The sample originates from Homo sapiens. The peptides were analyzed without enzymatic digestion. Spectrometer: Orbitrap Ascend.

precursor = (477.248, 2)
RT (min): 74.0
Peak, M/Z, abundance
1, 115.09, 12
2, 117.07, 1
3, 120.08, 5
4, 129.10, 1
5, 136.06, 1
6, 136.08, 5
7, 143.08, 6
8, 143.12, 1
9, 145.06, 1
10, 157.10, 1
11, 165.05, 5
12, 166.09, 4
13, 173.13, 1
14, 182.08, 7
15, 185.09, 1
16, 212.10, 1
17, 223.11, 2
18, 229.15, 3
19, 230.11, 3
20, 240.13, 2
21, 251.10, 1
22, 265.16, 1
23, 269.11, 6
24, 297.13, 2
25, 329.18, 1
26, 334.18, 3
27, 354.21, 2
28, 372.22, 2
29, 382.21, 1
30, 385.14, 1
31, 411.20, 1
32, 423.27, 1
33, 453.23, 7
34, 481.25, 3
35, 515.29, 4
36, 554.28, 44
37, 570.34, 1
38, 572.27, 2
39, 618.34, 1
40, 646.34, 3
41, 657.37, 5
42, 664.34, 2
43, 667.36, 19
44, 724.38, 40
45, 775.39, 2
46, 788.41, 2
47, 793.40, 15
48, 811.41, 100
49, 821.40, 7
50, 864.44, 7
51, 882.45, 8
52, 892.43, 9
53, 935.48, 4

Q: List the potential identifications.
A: AASGLTRMF
Confidence: 99%
Next best: none found

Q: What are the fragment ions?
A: 115.09 a2, 117.07 internal-SG-28, 120.08 Imm-F, 143.08 b2, 145.06 internal-SG, 166.09 y1, 212.10 b3-18, 230.11 b3, 297.13 y2, 329.18 internal-ASGL, 334.18 y5^2, 382.21 b5-18, 453.23 y3, 554.28 y4, 657.37 b7, 667.36 y5, 724.38 y6, 788.41 b8, 793.40 y7-18, 811.41 y7, 864.44 y8-18, 882.45 y8

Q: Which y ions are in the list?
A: y1, y2, y3, y4, y5, y6, y7 and y8.